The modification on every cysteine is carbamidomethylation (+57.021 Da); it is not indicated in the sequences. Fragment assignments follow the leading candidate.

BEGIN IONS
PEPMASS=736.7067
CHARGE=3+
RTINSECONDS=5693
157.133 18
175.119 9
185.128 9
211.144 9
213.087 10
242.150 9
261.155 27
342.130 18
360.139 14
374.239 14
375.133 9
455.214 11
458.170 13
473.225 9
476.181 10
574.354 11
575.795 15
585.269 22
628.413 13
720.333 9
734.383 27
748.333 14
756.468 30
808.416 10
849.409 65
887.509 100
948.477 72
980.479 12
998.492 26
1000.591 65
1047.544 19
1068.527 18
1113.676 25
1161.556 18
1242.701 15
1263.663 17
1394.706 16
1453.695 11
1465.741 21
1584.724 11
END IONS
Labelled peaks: y2 +NK (261.155) | y3 +I (374.239) | y5 +SL (574.354) | y6 +C (734.383) | y7 +D (849.409) | y8 +V (948.477) | y9 +V (1047.544) | y13 (1453.695) | y14 +M (1584.724) | b2 +AI (185.128) | b3 +G (242.150) | b11 (998.492) | b12 +Y (1161.556) | b11-H2O (980.479) | a2 (157.133) | internal PI (211.144) | internal VDC (375.133) | internal DCSL (476.181) | internal PIMGGE (585.269)
ID: AIGATPIMGGEYVVDCSLINK [confident]
Modified residues: only the fixed ones
Intensity explained: 47%
Cleavages seen: 12 of 20
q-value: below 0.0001
Protein match: Peptidase A1 domain-containing protein (g.33606, A0A1B6GQU6)
Protein positions: 291-311
Residues whose order the peaks leave open: A1-I2, A4-I7, G9-E11, S17-L18, N20-K21

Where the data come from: The sample: organism: Cuerna striata; material: spermatostyles (pooled from several males); extract: SDS-PAGE gel slice, in-gel tryptic digest; fraction: gel slice 4. For digestion, trypsin was used. The measurements were made on Orbitrap Fusion Lumos.